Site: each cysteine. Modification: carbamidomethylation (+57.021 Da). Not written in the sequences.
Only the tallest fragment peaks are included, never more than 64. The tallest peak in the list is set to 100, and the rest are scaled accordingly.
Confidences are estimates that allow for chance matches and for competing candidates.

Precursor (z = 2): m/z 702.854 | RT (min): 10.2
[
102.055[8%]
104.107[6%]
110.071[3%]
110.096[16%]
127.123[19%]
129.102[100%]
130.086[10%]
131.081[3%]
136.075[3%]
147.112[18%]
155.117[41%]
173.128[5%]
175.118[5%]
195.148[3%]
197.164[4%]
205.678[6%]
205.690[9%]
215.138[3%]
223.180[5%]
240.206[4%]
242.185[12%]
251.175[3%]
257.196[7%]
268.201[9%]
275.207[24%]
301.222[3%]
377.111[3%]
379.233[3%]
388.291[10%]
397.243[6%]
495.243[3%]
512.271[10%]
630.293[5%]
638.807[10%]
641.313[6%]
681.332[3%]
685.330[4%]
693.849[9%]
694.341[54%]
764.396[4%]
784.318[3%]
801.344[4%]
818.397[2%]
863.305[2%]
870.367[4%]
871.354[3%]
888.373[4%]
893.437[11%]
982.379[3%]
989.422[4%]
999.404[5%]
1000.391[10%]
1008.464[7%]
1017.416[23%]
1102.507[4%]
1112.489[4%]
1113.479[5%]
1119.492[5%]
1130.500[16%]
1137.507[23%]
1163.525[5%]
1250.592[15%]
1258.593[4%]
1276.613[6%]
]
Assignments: [(102.06, "immonium E"), (127.12, "a1"), (129.10, "y1-H2O"), (130.09, "y1-NH3"), (147.11, "y1"), (155.12, "b1"), (240.21, "a2"), (242.19, "internal LK"), (251.18, "b2-NH3"), (257.20, "y2-H2O"), (268.20, "b2"), (275.21, "y2"), (377.11, "internal ECS"), (379.23, "b3-H2O"), (388.29, "y3"), (397.24, "b3"), (495.24, "b4-NH3"), (512.27, "b4"), (641.31, "b5"), (693.85, "parent-H2O++"), (694.34, "parent-NH3++"), (764.40, "y6"), (784.32, "b6-NH3"), (801.34, "b6"), (870.37, "b7-H2O"), (871.35, "b7-NH3"), (888.37, "b7"), (893.44, "y7"), (989.42, "a8"), (999.40, "b8-H2O"), (1000.39, "b8-NH3"), (1008.46, "y8"), (1017.42, "b8"), (1102.51, "a9"), (1112.49, "b9-H2O"), (1113.48, "b9-NH3"), (1119.49, "y9-H2O"), (1130.50, "b9"), (1137.51, "y9"), (1250.59, "y10"), (1258.59, "b10")]
Best match: (+26.02)-KLEDECSELKK [good, 85%]
Modifications: an acetaldehyde adduct on the N-terminus
Explained intensity: 82%
Backbone bonds with an ion: 10 of 10
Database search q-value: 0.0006
Neutral mass: 1403.693 Da
Residues whose order the peaks leave open: none

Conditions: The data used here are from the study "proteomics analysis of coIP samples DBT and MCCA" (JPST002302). Organism of origin: Mus musculus. The sample: genotype: wild type; treatment: anti-MCCA antibody pull-down. Protease used: trypsin. Acquisition: HCD on Q Exactive.